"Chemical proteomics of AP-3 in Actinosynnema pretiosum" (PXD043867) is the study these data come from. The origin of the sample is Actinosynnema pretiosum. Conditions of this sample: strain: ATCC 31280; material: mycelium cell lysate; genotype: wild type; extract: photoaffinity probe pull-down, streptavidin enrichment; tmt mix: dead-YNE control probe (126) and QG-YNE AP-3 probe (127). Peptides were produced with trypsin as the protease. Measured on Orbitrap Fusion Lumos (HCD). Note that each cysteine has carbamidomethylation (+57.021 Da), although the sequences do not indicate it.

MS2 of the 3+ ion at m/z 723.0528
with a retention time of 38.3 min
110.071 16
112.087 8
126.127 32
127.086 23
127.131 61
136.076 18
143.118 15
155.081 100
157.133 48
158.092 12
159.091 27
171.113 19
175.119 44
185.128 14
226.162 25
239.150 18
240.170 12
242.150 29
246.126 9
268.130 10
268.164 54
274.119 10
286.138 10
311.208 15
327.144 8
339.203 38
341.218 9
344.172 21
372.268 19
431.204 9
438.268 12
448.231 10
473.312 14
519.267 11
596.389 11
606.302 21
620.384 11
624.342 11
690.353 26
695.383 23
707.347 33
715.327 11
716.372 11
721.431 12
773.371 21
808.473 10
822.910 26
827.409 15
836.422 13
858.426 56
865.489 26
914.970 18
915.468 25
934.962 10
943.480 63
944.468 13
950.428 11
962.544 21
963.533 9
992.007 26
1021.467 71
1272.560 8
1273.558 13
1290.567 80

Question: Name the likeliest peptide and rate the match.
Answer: AIPGLAVVRPGDANETSASWR (confidence 0.90)

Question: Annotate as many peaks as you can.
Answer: 155.08 internal PG; 1290.57 y12; 1021.47 y9; 943.48 y18++; 858.43 y16++; 268.16 internal IPG; 157.13 a2; 175.12 y1; 339.20 b4; 707.35 y6; 242.15 internal GLA; 159.09 W immonium; 822.91 y15++; 992.01 y19++; 915.47 y17++ isotope; 127.09 internal PG-CO; 344.17 y2-NH3; 606.30 y5; 773.37 y14++; 171.11 internal GL; 914.97 y17++; 143.12 internal GL-CO; 311.21 a4; 185.13 b2; 1273.56 y12-NH3; 158.09 y1-NH3; 438.27 internal PGLAV; 715.33 y13-NH3++; 950.43 y8; 519.27 y4; 934.96 y18-NH3++; 274.12 internal SW; 448.23 y3; 431.20 y3-NH3; 341.22 internal GLAV; 112.09 R-NH3 immonium; 1272.56 y12-H2O